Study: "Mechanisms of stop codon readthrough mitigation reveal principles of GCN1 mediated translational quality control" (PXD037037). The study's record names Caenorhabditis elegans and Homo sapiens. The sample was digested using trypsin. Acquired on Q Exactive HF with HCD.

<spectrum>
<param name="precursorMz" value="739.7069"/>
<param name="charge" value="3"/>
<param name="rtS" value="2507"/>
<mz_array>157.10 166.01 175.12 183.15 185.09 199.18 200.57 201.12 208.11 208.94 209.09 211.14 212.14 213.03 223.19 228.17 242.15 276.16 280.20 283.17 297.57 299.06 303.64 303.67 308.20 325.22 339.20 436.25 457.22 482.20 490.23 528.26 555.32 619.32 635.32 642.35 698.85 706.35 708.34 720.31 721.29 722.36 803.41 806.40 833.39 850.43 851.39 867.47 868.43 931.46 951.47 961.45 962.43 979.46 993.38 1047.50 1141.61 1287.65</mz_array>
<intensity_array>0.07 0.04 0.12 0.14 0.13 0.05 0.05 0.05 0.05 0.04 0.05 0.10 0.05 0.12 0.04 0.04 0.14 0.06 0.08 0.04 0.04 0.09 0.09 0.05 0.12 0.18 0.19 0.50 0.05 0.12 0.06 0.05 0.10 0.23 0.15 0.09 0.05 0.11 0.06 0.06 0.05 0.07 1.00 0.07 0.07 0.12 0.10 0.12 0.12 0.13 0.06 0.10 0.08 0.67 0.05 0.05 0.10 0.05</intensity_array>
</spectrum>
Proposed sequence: LQQQHSEQPPLQPSPVM(+15.99)TR
Match probability: 0.99
Modified residues: oxidation on M17 | Calculated mass: 2216.1008 Da | Matched intensity: 70% | Protein match: Torsin-1A-interacting protein 1 (TOR1AIP1, Q5JTV8) | Position in protein: 130-148 | Organism: Homo sapiens | Neutral mass: 2216.099 Da
Annotated peaks: {"803.41": "y7+", "979.46": "b8+", "436.25": "internal-QPPL", "619.32": "y5+", "339.20": "internal-PLQ", "635.32": "b5+", "183.15": "internal-PL-CO", "242.15": "b2+", "185.09": "internal-PS", "931.46": "y8+", "175.12": "y1+", "308.20": "internal-PPL", "482.20": "internal-QHSE", "706.35": "y6+", "851.39": "b7+", "555.32": "y5-CH4SO+", "961.45": "b8-H2O+", "211.14": "internal-PL", "1141.61": "y10+", "642.35": "y6-CH4SO+", "962.43": "b8-NH3+", "157.10": "internal-PS-CO", "833.39": "b7-H2O+", "722.36": "b6+", "276.16": "y2+", "490.23": "b8++", "698.85": "b12-H2O++"}